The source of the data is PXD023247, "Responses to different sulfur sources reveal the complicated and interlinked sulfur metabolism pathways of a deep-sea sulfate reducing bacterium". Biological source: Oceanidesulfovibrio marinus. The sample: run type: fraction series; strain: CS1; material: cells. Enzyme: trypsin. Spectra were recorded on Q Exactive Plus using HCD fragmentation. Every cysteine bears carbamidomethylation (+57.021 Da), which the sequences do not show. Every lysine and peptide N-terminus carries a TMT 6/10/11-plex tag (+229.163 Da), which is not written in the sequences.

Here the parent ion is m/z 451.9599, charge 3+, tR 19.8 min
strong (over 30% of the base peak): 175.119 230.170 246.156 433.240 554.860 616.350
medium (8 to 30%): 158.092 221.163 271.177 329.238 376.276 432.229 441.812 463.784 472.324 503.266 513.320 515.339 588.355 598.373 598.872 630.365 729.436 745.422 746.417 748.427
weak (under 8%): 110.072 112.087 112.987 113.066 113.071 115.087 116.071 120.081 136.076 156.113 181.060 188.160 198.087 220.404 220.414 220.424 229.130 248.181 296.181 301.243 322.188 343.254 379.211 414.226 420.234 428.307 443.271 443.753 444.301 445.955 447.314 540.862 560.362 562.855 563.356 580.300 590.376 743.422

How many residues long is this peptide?
It contains 8 residues.

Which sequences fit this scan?
- VVPKPEAR (prob. 0.95)

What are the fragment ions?
175.119 (y1) | 230.170 (intact tag) | 554.860 (b6++) | 246.156 (y2) | 441.812 (b4++) | 158.092 (y1-NH3) | 513.320 (y7++) | 463.784 (y6++) | 329.238 (b1) | 428.307 (b2) | 590.376 (b7++) | 112.087 (Imm-R-NH3) | 229.130 (y2-NH3) | 445.955 (parent-H2O+++) | 301.243 (a1)

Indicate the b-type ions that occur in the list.
b1, b2, b4, b6 and b7.

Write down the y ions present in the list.
y1, y2, y6 and y7.

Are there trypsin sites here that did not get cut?
Zero.

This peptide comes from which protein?
FAD-binding PCMH-type domain-containing protein (DQK91_10955, A0A6P1ZG04), residues 213 to 220 (shared; other genes: 1).